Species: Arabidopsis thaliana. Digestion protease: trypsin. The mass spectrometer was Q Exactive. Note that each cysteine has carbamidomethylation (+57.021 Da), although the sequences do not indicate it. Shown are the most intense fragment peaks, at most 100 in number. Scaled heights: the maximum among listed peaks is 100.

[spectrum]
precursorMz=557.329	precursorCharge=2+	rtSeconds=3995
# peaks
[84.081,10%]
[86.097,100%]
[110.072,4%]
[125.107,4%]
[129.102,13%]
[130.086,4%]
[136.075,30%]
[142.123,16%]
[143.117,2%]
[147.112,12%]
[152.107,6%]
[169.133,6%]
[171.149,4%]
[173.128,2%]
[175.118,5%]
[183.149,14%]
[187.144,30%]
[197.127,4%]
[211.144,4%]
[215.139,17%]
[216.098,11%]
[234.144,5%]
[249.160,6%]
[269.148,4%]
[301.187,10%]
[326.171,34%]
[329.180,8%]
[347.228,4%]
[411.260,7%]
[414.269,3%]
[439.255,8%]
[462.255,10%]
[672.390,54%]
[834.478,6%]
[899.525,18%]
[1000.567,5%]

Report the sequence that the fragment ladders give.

Precursor: m/z 557.329; charge: 2+; neutral mass: 1112.643 Da.

The y ladder begins at 19.018 (water plus a proton) and is read from the C-terminus:
y1 147.112: +128.094 = K
y2 234.144: +87.032 = S
y3 347.228: +113.084 = L/I
y4 462.255: +115.027 = D
y6 672.390: +210.135 = a gap, perhaps L/I + P
y? 899.525: +227.135 = a gap, perhaps A + R, or L/I + N, or Q + V
y? 1000.567: +101.042 = T
End of the y ladder to MH+: 113.08 = L/I

b series, reading in from the N-terminus, initial value a proton (1.007):
b2 215.139: +214.132 = a gap, perhaps L/I + T
b? 329.180: +114.041 = a gap consistent with N, or G + G

The complement of y 672.390 lies 113.09 from b 329.180: L/I

Putting the steps together: LT{114.041}L{210.135}DLSK. This is not a full sequence. Each L may be isoleucine.

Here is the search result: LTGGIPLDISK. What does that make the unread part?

GG accounts for the 114.041 gap (calc. 114.043).
PL accounts for the 210.135 gap (calc. 210.137).
Calculated mass 1112.644 Da; observed 1112.643 Da.

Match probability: 0.99
Peaks accounted for: y1 147.112, y2 234.144, y3 347.228, y4 462.255, y6 672.390, y9 899.525, y10 1000.567, b2 215.139, b4 329.180, y1-H2O 129.102, y1-NH3 130.086, b2-H2O 197.127, a2 187.144, a4 301.187, internal IP-CO 183.149, internal IP 211.144, internal TGG 216.098, internal PLD 326.171, internal IPLD 439.255, imm. K-NH3 84.081, imm. L/I 86.097